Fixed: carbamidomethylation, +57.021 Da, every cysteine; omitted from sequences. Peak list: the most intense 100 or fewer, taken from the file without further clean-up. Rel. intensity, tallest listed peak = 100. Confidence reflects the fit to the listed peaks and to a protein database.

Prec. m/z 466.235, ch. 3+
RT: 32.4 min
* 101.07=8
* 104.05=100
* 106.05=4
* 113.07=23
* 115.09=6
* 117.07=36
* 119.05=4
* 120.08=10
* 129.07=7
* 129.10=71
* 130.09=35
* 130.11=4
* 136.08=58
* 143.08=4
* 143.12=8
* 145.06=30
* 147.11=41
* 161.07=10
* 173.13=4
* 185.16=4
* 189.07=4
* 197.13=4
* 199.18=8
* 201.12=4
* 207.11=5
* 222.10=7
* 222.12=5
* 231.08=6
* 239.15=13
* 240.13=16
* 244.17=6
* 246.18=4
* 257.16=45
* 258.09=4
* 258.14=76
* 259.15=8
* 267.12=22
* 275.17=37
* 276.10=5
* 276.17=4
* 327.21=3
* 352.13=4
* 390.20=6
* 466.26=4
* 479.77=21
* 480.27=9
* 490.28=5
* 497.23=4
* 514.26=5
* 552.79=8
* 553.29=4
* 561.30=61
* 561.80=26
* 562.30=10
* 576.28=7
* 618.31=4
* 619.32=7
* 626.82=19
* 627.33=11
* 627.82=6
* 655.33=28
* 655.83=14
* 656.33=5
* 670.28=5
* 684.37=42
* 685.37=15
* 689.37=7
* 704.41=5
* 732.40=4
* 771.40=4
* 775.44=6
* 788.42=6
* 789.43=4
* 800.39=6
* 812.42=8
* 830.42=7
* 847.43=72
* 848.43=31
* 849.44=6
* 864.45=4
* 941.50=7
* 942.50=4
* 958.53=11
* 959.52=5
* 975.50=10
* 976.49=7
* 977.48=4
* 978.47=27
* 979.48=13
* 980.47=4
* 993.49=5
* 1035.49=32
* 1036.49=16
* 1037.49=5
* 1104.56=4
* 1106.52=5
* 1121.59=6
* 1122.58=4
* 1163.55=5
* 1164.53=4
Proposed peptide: SGMYGIRELDQK, 0.99
Mods: none | Monoisotopic mass: 1395.6816 Da | Matched intensity: 60% | Bonds covered: 8 of 11 | Source protein: Protein CEBPZOS (CEBPZOS, A8MTT3) | Position in protein: 62-73 | Organism: Homo sapiens
Assigned peaks: 104.05: immonium M, 258.14: y2-NH3, 129.10: y1-H2O, 561.30: y9(2+), 136.08: immonium Y, 257.16: y2-H2O, 147.11: y1, 275.17: y2, 117.07: a2, 130.09: y1-NH3, 145.06: b2, 655.33: y11(2+), 561.80: y9(2+) iso1, 479.77: y8(2+), 626.82: y10(2+), 655.83: y11(2+) iso1, 958.53: y8, 161.07: internal-GM-CO, 562.30: y9(2+) iso2, 480.27: y8(2+) iso1, 552.79: y9-NH3(2+), 101.07: immonium Q, 259.15: y2-NH3 iso1, 941.50: y8-NH3, 1121.59: y9, 788.42: y6, 390.20: y3, 514.26: internal-RELD, 276.10: b3, 490.28: internal-YGIR, 656.33: y11(2+) iso2, 1104.56: y9-NH3, 189.07: internal-GM, 258.09: b3-H2O, 942.50: y8-NH3 iso1, 352.13: internal-GMY, 553.29: y9-NH3(2+) iso1, 771.40: y6-NH3, 789.43: y6 iso1, 130.11: y1-H2O iso1, 276.17: y2 iso1, 618.31: y10-NH3(2+), 327.21: internal-GIR

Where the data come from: Sample species: Homo sapiens. Recorded for this sample: method: Q Exactive, LC-MS/MS. Enzyme: trypsin. Which fragmentation method? HCD.